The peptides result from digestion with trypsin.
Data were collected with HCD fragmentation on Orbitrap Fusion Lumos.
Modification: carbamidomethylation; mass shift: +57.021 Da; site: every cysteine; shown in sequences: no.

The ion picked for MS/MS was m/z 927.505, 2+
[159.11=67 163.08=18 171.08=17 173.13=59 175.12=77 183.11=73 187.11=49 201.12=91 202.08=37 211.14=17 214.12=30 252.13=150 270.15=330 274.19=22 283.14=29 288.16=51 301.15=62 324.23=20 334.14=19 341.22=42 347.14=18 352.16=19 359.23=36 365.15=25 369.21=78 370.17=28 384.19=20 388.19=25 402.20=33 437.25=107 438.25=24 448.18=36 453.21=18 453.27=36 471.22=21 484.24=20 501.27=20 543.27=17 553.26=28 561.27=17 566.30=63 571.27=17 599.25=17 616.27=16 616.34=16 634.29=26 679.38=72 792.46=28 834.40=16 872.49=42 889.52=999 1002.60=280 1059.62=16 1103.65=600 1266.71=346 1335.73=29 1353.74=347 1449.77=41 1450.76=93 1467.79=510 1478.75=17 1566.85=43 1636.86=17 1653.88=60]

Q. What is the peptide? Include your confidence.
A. VTSVNSYTLPILEYVR [99%]

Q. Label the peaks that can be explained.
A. y7 889.52; y9 1103.65; y12 1467.79; y11 1353.74; y10 1266.71; b3-H2O 270.15; y8 1002.60; y3 437.25; y12-NH3 1450.76; b2 201.12; b4-H2O 369.21; y1 175.12; b2-H2O 183.11; y5 679.38; internal-SV-CO 159.11; y4 566.30; internal-SVN 301.15; y14 1653.88; a2 173.13; b3 288.16; internal-SV 187.11; y13 1566.85; y7-NH3 872.49; y12-H2O 1449.77; internal-NS 202.08; internal-PILE 453.27; internal-TSVN 402.20; internal-VN 214.12; y11-H2O 1335.73; internal-SVN-H2O 283.14; y6 792.46; internal-SVNS 388.19; internal-NSY 365.15; y2 274.19; b5 501.27; internal-LPI 324.23; b5-NH3 484.24; internal-NSY-H2O 347.14; internal-LP 211.14; y14-NH3 1636.86; b6-NH3 571.27; internal-PILEY 616.34; b8-H2O 834.40

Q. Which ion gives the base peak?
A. m/z: 889.52 | Ion: y7 | Description: the last 7 residues (PILEYVR), charge 1+

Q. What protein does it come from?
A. 12S seed storage protein CRC (CRC, Q96318), residues 364 to 379; number of other genes with the same peptide: 2.